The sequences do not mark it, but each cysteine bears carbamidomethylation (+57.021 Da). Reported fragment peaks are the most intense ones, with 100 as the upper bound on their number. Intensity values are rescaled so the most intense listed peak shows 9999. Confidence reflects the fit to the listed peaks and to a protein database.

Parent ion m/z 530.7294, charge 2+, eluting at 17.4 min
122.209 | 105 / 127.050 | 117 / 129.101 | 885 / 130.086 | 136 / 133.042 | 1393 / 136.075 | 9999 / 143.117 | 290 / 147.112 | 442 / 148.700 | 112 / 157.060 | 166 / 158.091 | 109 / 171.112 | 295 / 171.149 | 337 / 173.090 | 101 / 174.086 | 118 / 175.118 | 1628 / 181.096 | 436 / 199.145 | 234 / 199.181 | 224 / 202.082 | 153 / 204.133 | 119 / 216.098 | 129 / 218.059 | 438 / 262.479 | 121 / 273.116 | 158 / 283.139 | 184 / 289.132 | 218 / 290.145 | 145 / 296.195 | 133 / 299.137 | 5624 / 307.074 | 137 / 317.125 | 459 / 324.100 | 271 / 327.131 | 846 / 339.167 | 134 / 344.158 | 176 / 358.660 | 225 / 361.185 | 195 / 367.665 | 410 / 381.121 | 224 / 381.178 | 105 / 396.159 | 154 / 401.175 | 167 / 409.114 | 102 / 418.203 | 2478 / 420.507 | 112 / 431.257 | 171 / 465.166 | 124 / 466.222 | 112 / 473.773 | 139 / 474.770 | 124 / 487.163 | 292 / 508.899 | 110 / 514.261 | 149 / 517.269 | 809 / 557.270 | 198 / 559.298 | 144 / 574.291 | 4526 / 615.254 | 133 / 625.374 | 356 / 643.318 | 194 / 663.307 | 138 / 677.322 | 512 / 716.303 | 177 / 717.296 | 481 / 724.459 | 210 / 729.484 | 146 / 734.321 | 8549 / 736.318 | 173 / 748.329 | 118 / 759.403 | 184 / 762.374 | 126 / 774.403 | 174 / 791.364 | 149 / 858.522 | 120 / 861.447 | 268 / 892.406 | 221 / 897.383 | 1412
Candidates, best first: {"YYCGVGADR": 0.99}
Modified residues: only the fixed ones; Theoretical neutral mass: 1059.4444 Da; Matched intensity: 80%; Backbone bonds with an ion: 8 of 8; From protein: glutamine synthetase (gln-5, Q9XVU2); Residues: 165-173; Species: Caenorhabditis elegans; Measured neutral mass: 1059.444 Da; Residues whose order the peaks leave open: none
Matched peaks:
136.075  imm(Y)
734.321  y7
299.137  a2
574.291  y6
418.203  y4
175.118  y1
897.383  y8
133.042  imm(C(cam))
327.131  b2
517.269  y5
717.296  y7-NH3
317.125  internal-CGV
218.059  internal-CG
367.665  y7(2+)
487.163  b3
324.100  internal-YC
358.660  y7-H2O(2+)
381.121  internal-YCG
557.270  y6-NH3
361.185  y3
344.158  y3-NH3
401.175  y4-NH3
273.116  y2-NH3
290.145  y2
158.091  y1-NH3

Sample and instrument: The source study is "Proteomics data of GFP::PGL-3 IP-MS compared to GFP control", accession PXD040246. Derived from Caenorhabditis elegans. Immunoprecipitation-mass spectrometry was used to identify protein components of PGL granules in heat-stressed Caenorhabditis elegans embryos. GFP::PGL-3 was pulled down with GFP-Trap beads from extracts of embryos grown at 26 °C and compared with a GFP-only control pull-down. Sample conditions: material: embryos; treatment: heat stress (26 °C); extract: GFP-Trap immunoprecipitation. Protease: trypsin. Fragment spectra were generated by HCD and measured on Orbitrap Exploris 480.